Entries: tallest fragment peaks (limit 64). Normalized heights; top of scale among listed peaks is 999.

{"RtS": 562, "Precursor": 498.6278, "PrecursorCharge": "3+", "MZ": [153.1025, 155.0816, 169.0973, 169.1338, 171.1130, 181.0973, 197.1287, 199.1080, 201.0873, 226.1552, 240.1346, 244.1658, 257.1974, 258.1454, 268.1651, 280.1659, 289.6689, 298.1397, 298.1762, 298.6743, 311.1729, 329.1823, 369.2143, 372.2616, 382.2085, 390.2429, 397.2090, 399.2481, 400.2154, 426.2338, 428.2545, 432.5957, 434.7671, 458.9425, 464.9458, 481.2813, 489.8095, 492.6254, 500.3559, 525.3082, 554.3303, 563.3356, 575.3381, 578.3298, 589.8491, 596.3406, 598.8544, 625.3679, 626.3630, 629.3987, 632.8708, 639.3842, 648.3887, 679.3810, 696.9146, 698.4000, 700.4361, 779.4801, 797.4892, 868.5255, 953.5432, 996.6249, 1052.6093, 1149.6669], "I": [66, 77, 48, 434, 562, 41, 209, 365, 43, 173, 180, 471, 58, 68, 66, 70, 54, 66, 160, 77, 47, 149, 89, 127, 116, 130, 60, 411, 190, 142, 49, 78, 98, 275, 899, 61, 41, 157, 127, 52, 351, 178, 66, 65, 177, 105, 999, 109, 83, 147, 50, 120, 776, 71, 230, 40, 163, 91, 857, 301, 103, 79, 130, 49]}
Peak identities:
244.1658	y2
372.2616	y3
500.3559	y4
629.3987	y5
700.4361	y6
797.4892	y7
399.2481	y7²⁺
868.5255	y8
434.7671	y8²⁺
996.6249	y9
563.3356	y10²⁺
598.8544	y11²⁺
648.3887	y12²⁺
432.5957	y12³⁺
696.9146	y13²⁺
464.9458	y13³⁺
199.1080	b2
298.1762	b3
369.2143	b4
226.1552	y2-H2O
779.4801	y7-H2O
390.2429	y7-H2O²⁺
489.8095	y9-H2O²⁺
554.3303	y10-H2O²⁺
589.8491	y11-H2O²⁺
639.3842	y12-H2O²⁺
181.0973	b2-H2O
280.1659	b3-H2O
679.3810	b7-H2O
171.1130	a2
492.6254	p-H2O³⁺
169.0973	int AP
169.1338	int PV-CO
197.1287	int PV
201.0873	int AE
240.1346	int APA
257.1974	int KK
258.1454	int EK
268.1651	int PVA
298.1397	int PAE
311.1729	int AEK-H2O
329.1823	int AEK
397.2090	int PVAE
426.2338	int EKAP
428.2545	int VAEK
596.3406	int PVAEKA
Call: TPVAEKAPAEKKPK
Reliability: 99%
Alternatives: -
Theoretical neutral mass: 1492.8613 Da | Matched intensity: 86% | Bond coverage: 12 of 13 | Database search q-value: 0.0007 | Protein: Histone H2B (LOC104224777, A0A1U7WKK1) | Position in protein: 19-32 | Neutral mass: 1492.862 Da | Order not shown by the fragments: P13-K14

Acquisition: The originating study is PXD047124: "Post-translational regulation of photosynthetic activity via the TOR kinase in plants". organism=Nicotiana benthamiana. Recorded for this sample: material: leaf; treatment: AZD-8055 (TOR inhibitor); dose: 10 µM. Proteolytic enzyme: trypsin. Instrument = Q Exactive; fragmentation = HCD.